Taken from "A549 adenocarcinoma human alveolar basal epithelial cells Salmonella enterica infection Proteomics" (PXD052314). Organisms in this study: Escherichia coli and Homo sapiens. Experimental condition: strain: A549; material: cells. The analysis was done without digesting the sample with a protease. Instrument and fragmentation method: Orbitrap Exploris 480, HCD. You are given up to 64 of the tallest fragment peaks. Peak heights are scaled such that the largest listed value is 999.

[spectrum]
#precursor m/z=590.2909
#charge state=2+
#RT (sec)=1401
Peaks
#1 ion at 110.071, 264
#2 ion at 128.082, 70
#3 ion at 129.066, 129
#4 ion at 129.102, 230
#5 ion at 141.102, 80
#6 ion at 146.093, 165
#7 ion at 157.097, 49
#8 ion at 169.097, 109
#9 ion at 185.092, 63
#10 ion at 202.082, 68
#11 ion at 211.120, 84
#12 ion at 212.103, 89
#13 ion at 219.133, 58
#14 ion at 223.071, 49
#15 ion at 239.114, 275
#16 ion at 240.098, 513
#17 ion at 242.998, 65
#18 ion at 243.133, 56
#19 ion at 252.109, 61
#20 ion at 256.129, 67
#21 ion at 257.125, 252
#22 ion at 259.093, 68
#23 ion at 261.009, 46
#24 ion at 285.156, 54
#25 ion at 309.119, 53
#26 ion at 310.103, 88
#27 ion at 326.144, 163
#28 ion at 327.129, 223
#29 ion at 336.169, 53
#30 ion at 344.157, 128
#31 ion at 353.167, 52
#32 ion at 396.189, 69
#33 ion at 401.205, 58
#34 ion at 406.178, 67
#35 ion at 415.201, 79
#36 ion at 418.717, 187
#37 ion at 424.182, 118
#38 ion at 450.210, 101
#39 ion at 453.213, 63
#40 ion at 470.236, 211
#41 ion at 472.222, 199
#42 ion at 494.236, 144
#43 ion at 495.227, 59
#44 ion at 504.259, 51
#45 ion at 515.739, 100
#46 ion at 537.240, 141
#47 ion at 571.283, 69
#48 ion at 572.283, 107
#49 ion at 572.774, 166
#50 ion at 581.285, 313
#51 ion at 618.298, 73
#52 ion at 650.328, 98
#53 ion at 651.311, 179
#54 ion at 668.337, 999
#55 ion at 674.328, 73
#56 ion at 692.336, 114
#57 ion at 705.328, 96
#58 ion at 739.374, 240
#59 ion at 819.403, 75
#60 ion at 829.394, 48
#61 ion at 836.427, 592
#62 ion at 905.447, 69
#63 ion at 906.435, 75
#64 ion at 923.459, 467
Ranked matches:
1. QQSPAPTHNSL (99%)
Mods: none | Monoisotopic mass: 1178.5680 Da | Bonds covered: 7 of 10 | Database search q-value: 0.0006 | Protein match: Fatty acid synthase (FASN, P49327) | Location: 2324-2334 | Species: Homo sapiens | Observed mass: 1178.567 Da | Order not fixed by the main ion series: H8-N9, S10-L11
Peak identities: y2 at 219.13, y4 at 470.24, y5 at 571.28, y6 at 668.34, y7 at 739.37, y8 at 836.43, y8++ at 418.72, y9 at 923.46, b2 at 257.13, b3 at 344.16, y4-NH3 at 453.21, y6-H2O at 650.33, y6-NH3 at 651.31, y8-NH3 at 819.40, y9-H2O at 905.45, y9-NH3 at 906.44, b2-H2O at 239.11, b2-NH3 at 240.10, b3-H2O at 326.14, b3-NH3 at 327.13, b4-NH3 at 424.18, b5-H2O at 494.24, b7-H2O at 692.34, b8-H2O at 829.39, b8-H2O++ at 415.20, b9-H2O++ at 472.22, b10-H2O++ at 515.74, precursor-H2O++ at 581.29, internal PA-CO at 141.10, internal SP-CO at 157.10, internal PA at 169.10, internal SP at 185.09, internal NS at 202.08, internal HN at 252.11, internal SPA at 256.13, internal PTH at 336.17, internal PTHN at 450.21, internal PAPTH at 504.26, internal PTHNS at 537.24, internal PAPTHN at 618.30, imm H at 110.07